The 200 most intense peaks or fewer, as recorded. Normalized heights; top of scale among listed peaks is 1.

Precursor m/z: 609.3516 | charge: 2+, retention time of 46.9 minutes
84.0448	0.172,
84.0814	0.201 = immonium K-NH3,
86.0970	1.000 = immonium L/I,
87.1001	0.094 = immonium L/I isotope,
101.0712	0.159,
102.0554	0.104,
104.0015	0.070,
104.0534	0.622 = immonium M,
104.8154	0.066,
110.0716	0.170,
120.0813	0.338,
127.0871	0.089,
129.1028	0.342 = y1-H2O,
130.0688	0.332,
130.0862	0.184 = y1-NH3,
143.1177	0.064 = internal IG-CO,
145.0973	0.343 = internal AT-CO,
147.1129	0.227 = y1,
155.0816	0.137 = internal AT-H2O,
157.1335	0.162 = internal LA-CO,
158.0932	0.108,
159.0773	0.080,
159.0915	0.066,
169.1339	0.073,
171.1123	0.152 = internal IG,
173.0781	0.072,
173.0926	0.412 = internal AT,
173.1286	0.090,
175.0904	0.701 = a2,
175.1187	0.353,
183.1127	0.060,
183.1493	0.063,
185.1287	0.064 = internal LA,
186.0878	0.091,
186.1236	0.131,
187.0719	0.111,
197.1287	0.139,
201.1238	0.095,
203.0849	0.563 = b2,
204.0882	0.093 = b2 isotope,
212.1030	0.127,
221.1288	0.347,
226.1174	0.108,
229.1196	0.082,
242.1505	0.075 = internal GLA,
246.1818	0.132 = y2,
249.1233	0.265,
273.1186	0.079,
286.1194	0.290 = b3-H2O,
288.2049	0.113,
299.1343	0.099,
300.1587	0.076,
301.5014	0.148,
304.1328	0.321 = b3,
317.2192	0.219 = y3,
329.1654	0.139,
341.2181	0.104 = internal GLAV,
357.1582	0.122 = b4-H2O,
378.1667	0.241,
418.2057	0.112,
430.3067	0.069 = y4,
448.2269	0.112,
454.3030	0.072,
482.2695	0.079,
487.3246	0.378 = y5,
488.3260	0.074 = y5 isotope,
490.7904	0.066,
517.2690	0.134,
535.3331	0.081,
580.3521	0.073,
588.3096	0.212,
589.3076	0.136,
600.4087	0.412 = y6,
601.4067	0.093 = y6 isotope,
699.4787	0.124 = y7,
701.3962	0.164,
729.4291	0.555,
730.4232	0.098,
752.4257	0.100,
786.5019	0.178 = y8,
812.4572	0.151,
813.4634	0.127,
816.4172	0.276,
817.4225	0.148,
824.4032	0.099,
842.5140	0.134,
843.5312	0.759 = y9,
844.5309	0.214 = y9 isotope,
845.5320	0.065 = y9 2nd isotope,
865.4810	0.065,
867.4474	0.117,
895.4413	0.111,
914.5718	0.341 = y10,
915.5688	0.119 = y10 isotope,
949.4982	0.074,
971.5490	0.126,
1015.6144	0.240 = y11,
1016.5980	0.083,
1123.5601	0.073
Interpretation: MATAGSVIGLAVK
Est. probability: 99%
Modifications: none
Calculated mass: 1216.6849 Da
Precursor mass error: +3.0 ppm
Bonds covered: 11 of 12
Protein: 3-phosphoshikimate 1-carboxyvinyltransferase (aroA, A0ABY6IEF2)
Position in protein: 414-426
Taxon: Streptomyces peucetius
Probable second peptide in the scan: LDRPPMNALDIAVQDR (3+), giving 175.1187 [y1], 229.1196 [b2], 418.2057 [y3], 482.2695 [b4], 588.3096 [y5], 701.3962 [y6], 816.4172 [y7], 895.4413 [b8], 1123.5601 [b10]

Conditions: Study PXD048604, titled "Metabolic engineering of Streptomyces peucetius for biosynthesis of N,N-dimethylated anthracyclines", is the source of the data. The analysed material came from Streptomyces peucetius subsp. caesius. The industrial Streptomyces peucetius strain G001 was engineered with aclarubicin and rhodomycin pathway genes and a dnrS deletion to produce N,N-dimethylated anthracyclines. Label-free quantitative proteomics of the engineered strain MAG304, grown in E1 medium and harvested after 2, 3 or 4 days, was used to check whether the P450 DoxA is abundant enough. Protease for the digest: trypsin. Instrument = Q Exactive HF; fragmentation = HCD.